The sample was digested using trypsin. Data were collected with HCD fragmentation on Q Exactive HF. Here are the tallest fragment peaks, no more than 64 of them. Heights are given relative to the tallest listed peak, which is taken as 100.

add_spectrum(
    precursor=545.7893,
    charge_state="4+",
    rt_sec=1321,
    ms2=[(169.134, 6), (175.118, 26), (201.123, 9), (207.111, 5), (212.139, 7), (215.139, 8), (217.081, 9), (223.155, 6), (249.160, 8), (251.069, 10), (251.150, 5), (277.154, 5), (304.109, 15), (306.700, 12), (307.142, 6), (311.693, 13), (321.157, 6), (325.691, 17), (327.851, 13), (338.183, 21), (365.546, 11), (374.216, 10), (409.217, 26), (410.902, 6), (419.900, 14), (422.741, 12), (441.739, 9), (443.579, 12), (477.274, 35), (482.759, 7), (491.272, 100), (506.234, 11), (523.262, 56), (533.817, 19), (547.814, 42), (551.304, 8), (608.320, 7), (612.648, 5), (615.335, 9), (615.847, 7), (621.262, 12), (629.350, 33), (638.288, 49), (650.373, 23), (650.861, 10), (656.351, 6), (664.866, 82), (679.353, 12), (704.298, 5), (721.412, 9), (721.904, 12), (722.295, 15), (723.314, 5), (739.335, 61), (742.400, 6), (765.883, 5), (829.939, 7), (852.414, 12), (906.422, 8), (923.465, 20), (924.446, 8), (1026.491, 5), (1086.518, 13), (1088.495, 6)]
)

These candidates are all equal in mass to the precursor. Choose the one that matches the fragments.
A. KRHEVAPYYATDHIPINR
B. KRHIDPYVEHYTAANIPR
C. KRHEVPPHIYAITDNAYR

It is C, KRHEVPPHIYAITDNAYR. Number of matched b and y ions: 10 for A, 5 for B and 24 for C.

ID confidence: almost certain, 99%
Fragment ions: 175.118 = y1 | 215.139 = int(IT) | 217.081 = int(TD) | 223.155 = int(HI-CO) | 249.160 = int(IY-CO) | 251.150 = int(HI) | 277.154 = int(IY) | 321.157 = y2-NH3 | 325.691 = b5(2+) | 327.851 = b8(3+) | 338.183 = y2 | 365.546 = b9(3+) | 374.216 = b6(2+) | 409.217 = y3 | 419.900 = b10(3+) | 422.741 = b7(2+) | 443.579 = b11(3+) | 482.759 = b8-NH3(2+) | 491.272 = b8(2+) | 506.234 = y4-NH3 | 523.262 = y4 | 547.814 = b9(2+) | 551.304 = b4 | 608.320 = int(PPHIY) | 621.262 = y5-NH3 | 629.350 = b10(2+) | 638.288 = y5 | 650.373 = b5 | 656.351 = b11-NH3(2+) | 664.866 = b11(2+) | 679.353 = int(PPHIYA) | 721.412 = b12(2+) | 739.335 = y6 | 765.883 = y13(2+) | 852.414 = y7 | 906.422 = y8-NH3 | 923.465 = y8 | 1086.518 = y9